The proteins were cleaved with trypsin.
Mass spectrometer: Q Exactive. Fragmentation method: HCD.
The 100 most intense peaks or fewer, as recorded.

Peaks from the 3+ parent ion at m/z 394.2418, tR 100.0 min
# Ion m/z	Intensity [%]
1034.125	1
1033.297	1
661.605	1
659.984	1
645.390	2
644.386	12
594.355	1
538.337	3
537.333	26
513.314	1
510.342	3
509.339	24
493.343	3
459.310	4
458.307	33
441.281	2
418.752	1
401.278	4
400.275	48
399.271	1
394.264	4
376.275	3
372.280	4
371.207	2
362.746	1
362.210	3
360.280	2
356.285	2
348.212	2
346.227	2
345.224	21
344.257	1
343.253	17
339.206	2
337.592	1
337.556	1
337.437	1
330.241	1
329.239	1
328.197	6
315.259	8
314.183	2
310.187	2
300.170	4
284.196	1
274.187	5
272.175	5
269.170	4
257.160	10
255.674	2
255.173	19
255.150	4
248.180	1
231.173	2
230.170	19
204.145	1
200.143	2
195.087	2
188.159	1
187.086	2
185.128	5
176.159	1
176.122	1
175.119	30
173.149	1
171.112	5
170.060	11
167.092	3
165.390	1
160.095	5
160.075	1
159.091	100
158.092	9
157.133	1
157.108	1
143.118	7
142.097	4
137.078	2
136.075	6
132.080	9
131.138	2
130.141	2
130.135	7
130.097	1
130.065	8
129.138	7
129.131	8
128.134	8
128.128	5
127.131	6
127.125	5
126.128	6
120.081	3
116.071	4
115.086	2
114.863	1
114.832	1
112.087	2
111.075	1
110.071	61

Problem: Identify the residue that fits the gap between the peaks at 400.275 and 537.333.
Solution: The step is 137.058; histidine (H) has residue mass 137.059 and matches it.

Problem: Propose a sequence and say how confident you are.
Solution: [TMT6plex]-LGHWLAVR, probability 0.99

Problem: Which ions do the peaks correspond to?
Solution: 175.119 = y1 | 274.187 = y2 | 345.224 = y3 | 458.307 = y4 | 644.386 = y5 | 343.253 = b1 | 400.275 = b2 | 537.333 = b3 | 269.170 = b3^2 | 362.210 = b4^2 | 418.752 = b5^2 | 157.108 = y1-H2O | 158.092 = y1-NH3 | 257.160 = y2-NH3 | 328.197 = y3-NH3 | 441.281 = y4-NH3 | 314.183 = y5-NH3^2 | 315.259 = a1 | 372.280 = a2 | 509.339 = a3 | 143.118 = int(AV-CO) | 157.133 = int(LA-CO) | 167.092 = int(GH-CO) | 171.112 = int(AV) | 185.128 = int(LA) | 195.087 = int(GH) | 272.175 = int(WL-CO) | 284.196 = int(LAV) | 300.170 = int(WL) | 371.207 = int(WLA) | 110.071 = imm. H | 112.087 = imm. R-NH3 | 159.091 = imm. W | 230.170 = intact tag | 126.128 = reporter | 127.125 = reporter | 127.131 = reporter | 128.128 = reporter | 128.134 = reporter | 129.131 = reporter | 129.138 = reporter | 130.135 = reporter | 130.141 = reporter | 131.138 = reporter | 111.075 = imm. H M+1 | 160.095 = imm. W M+1 | 176.122 = y1 M+1 | 231.173 = intact tag M+1 | 344.257 = b1 M+1 | 346.227 = y3 M+1 | 401.278 = b2 M+1 | 459.310 = y4 M+1 | 510.342 = a3 M+1 | 538.337 = b3 M+1 | 645.390 = y5 M+1

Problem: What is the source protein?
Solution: Tight junction protein 2 (Tjp2, Q9Z0U1), residues 622 to 629.

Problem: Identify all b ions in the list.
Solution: b1, b2, b3, b4 and b5.